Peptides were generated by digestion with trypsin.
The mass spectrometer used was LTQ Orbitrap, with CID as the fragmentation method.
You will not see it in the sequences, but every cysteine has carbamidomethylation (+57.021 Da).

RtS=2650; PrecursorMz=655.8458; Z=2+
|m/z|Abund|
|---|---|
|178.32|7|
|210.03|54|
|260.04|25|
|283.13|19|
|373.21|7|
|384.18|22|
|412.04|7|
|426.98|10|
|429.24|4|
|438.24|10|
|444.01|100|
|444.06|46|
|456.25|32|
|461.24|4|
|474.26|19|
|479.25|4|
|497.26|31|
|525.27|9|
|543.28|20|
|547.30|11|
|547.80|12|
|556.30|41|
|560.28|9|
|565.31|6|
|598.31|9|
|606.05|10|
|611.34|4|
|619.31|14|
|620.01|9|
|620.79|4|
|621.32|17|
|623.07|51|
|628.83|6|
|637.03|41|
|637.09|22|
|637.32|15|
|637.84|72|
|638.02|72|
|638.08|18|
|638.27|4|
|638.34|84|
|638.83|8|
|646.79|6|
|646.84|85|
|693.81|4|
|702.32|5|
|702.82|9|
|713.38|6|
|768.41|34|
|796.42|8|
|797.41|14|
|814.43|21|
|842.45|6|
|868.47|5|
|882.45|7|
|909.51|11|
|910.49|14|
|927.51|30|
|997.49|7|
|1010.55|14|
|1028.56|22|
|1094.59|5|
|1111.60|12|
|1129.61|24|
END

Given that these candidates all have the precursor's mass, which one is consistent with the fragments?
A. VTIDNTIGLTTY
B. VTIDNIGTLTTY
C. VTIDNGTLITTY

Answer: B

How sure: confident, 99%
Matched peaks:
p-H2O²⁺	646.84
y7	768.41
internal IDNI	456.25
y4	497.26
b9	927.51
b11	1129.61
b10	1028.56
y3	384.18
b8	814.43
b5	543.28
y2	283.13
y6-H2O	637.32
b9-NH3	910.49
b10-H2O	1010.55
b8-NH3	797.41
b11-H2O	1111.60
b9-H2O	909.51
y5	598.31
b5-H2O	525.27
b8-H2O	796.42
y9	997.49
internal GTLT	373.21
y8	882.45
b7	713.38
y4-H2O	479.25
b4	429.24